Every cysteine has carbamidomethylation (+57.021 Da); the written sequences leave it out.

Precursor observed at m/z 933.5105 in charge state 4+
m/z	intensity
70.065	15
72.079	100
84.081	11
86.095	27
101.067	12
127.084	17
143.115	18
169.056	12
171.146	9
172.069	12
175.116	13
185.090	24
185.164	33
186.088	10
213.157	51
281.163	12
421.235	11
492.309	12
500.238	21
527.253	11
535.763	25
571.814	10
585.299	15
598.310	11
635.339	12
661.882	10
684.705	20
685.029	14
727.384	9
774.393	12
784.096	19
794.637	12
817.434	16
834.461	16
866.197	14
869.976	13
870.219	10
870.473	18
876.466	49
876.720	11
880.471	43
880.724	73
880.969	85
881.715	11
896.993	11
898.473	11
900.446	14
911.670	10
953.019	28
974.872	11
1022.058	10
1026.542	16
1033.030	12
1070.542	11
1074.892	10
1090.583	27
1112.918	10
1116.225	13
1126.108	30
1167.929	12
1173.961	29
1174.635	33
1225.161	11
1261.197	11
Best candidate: VLPSIGNEVMK(+43.01)AVVAQFNADQLLTDRPHVSALVR (very low, 30%)
Measured neutral mass: 3730.013 Da
Interpreted peaks:
imm(P): 70.065
imm(V): 72.079
imm(L/I): 86.095
y1: 175.116
a2: 185.164
b2: 213.157
b5-H2O: 492.309
y18^3: 684.705
y19^3: 727.384
y21^3: 784.096
y32^4: 880.471
y32^4 iso1: 880.724
y32^4 iso2: 880.969
y17^2: 953.019
y18^2: 1026.542
y19^2: 1090.583
y20^2: 1126.108
y22^2: 1225.161

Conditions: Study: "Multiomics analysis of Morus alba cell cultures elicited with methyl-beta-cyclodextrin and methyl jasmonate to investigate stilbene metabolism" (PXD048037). The sample material stems from Morus alba. Experimental condition: material: suspension culture cells; extract: total protein, phenol extraction, tryptic digest. enzyme=trypsin. Fragment spectra were generated by CID and measured on 6550 iFunnel Q-TOF LC/MS.